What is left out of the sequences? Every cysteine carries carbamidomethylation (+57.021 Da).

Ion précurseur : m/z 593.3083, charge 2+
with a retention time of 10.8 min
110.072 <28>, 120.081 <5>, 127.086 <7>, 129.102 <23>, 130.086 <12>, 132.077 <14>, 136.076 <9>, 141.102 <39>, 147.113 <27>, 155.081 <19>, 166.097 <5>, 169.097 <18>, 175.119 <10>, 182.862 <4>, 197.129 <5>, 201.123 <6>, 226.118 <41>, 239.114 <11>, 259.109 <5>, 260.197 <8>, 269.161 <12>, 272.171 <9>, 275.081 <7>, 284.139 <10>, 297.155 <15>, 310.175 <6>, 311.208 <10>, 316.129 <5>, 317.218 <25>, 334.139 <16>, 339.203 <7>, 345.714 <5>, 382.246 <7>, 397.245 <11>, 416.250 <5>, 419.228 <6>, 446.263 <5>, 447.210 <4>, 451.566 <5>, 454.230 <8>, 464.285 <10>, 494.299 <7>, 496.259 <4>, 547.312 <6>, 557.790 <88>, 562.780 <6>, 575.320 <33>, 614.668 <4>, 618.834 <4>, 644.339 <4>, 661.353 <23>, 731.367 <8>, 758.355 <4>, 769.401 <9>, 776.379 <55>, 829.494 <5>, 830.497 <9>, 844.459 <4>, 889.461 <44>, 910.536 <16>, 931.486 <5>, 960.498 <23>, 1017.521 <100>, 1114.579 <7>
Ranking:
1) APGAIDNTEGLK	confident, 99%
Mods: none
Chemical formula: C50H84N14O19
Calculated monoisotopic mass: 1184.6037 Da
Error: -1.4 ppm
Intensity explained: 64%
Cleavages seen: 11 of 11
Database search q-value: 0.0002
Species: Saccharomyces cerevisiae
Order not shown by the fragments: none
Assigned peaks:
110.072 <28> n/a, 120.081 <5> n/a, 127.086 <7> internal PG-28, 129.102 <23> y1-18, 130.086 <12> y1-17, 132.077 <14> n/a, 136.076 <9> n/a, 141.102 <39> a2, 147.113 <27> y1, 155.081 <19> internal PG, 166.097 <5> n/a, 169.097 <18> b2, 175.119 <10> n/a, 182.862 <4> n/a, 197.129 <5> n/a, 201.123 <6> n/a, 226.118 <41> b3, 239.114 <11> n/a, 259.109 <5> n/a, 260.197 <8> y2, 269.161 <12> a4, 272.171 <9> n/a, 275.081 <7> n/a, 284.139 <10> n/a, 297.155 <15> b4, 310.175 <6> n/a, 311.208 <10> n/a, 316.129 <5> n/a, 317.218 <25> y3, 334.139 <16> n/a, 339.203 <7> internal PGAI, 345.714 <5> n/a, 382.246 <7> n/a, 397.245 <11> n/a, 416.250 <5> n/a, 419.228 <6> n/a, 446.263 <5> y4, 447.210 <4> n/a, 451.566 <5> n/a, 454.230 <8> internal PGAID, 464.285 <10> n/a, 494.299 <7> n/a, 496.259 <4> n/a, 547.312 <6> y5, 557.790 <88> y11^2, 562.780 <6> n/a, 575.320 <33> n/a, 614.668 <4> n/a, 618.834 <4> n/a, 644.339 <4> n/a, 661.353 <23> y6, 731.367 <8> n/a, 758.355 <4> n/a, 769.401 <9> n/a, 776.379 <55> y7, 829.494 <5> n/a, 830.497 <9> n/a, 844.459 <4> n/a, 889.461 <44> y8, 910.536 <16> n/a, 931.486 <5> n/a, 960.498 <23> y9, 1017.521 <100> y10, 1114.579 <7> y11

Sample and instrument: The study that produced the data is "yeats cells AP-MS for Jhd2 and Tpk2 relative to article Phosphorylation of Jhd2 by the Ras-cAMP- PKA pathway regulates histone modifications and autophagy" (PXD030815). The biological source of the sample is Saccharomyces cerevisiae. Yeast grown in YPD to OD600 1.0; bead-beater lysis; anti-FLAG or IgG bead pull-down of tagged bait; on-bead reduction, alkylation, trypsin digestion; C18 desalting; nanoLC (PepMap C18, 70 min gradient) on Q Exactive HF, DDA; Proteome Discoverer search with phosphosites. Conditions of this sample: material: affinity-purified protein complexes from cell lysate; medium: YPD rich medium; time: grown to OD600 1.0; extract: anti-FLAG or IgG bead affinity purification, on-bead trypsin digest. Enzyme: trypsin. Which instrument and fragmentation? Q Exactive HF and HCD.